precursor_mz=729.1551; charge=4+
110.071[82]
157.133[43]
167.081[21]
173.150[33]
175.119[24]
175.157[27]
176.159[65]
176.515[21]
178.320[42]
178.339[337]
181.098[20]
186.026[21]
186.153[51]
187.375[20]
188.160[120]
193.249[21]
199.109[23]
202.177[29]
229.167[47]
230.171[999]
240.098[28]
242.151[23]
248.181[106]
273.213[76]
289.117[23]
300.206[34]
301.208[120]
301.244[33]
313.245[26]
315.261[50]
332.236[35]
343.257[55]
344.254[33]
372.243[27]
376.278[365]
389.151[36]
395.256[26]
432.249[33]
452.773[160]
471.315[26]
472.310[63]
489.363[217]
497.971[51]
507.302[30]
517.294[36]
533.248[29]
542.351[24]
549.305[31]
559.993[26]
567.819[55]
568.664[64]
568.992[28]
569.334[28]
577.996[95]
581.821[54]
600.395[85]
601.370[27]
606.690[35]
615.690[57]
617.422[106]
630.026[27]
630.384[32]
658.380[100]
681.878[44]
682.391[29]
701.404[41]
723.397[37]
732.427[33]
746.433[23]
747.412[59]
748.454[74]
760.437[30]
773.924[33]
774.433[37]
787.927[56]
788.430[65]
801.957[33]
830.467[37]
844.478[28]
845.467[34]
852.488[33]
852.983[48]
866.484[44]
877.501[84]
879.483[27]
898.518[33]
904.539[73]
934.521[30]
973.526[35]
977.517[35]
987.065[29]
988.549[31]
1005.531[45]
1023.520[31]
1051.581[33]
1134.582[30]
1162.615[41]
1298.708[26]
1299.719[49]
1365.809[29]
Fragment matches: 376.28 -> y1 +K[TMT6plex], 489.36 -> y2 +L, 617.42 -> y3 +Q, 748.45 -> y4 +M, 877.50 -> y5 +E, 1005.53 -> y12++, 301.21 -> b1 +[TMT6plex]-A, 432.25 -> b2 +M, 395.26 -> b3++ +K[TMT6plex], 904.54 -> b4 +D, 452.77 -> b4++, 517.29 -> b5++ +E, 1162.62 -> b6 +E, 581.82 -> b6++, 760.44 -> b7++ +K[TMT6plex], 507.30 -> b7+++, 600.40 -> y3-NH3, 988.55 -> y6-NH3, 1298.71 -> y15-NH3++, 273.21 -> a1, 389.15 -> int. QEM, 230.17 -> whole tag
Match: [TMT6plex]-AMK[TMT6plex]DEEK[TMT6plex]M[Oxidation]ELQEMQLK[TMT6plex]
Assignment confidence: uncertain
Lower-ranked matches: [TMT6plex]-AMK[TMT6plex]DEEK[TMT6plex]M[Oxidation]EIQEMQLK[TMT6plex] [uncertain]

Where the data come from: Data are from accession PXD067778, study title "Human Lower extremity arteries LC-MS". Derived from Homo sapiens. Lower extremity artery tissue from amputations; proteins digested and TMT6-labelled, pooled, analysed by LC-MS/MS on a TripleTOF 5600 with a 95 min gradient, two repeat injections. The sample: material: lower extremity artery. Protein digestion was performed with trypsin. How were the spectra acquired? On TripleTOF 5600, using HCD.